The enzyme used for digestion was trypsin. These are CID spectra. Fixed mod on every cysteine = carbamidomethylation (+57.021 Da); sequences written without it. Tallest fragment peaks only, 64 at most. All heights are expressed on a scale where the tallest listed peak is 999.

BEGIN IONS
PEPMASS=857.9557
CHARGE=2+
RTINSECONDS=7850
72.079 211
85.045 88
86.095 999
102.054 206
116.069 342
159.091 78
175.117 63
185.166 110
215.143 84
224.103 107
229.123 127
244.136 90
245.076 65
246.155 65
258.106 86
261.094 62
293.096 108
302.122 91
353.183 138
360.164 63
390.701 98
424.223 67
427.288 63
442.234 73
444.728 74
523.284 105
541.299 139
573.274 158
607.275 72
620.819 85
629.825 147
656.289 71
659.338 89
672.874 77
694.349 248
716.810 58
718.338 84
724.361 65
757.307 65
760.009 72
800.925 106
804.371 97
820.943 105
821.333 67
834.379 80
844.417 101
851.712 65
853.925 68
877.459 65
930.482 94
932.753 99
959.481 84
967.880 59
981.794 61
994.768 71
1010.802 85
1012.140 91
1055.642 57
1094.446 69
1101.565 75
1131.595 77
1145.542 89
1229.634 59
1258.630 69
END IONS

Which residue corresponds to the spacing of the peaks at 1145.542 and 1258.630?
Peak-to-peak difference 113.088; matches leucine or isoleucine (L/I), residue mass 113.084.

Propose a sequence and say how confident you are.
EQLAVEAFADALELVP
Reliability: almost certain

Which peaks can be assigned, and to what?
86.095	immonium L/I
116.069	y1
72.079	immonium V
102.054	a1
541.299	b5
353.183	b3-H2O
523.284	b5-H2O
1145.542	b11
258.106	b2
215.143	y2
959.481	b9
442.234	b4
1258.630	b12
424.223	b4-H2O
724.361	b7-NH3

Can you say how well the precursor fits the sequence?
The computed m/z is 857.9485; the error is therefore +8.4 ppm.

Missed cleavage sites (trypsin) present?
No site was missed.

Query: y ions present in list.
y1 and y2.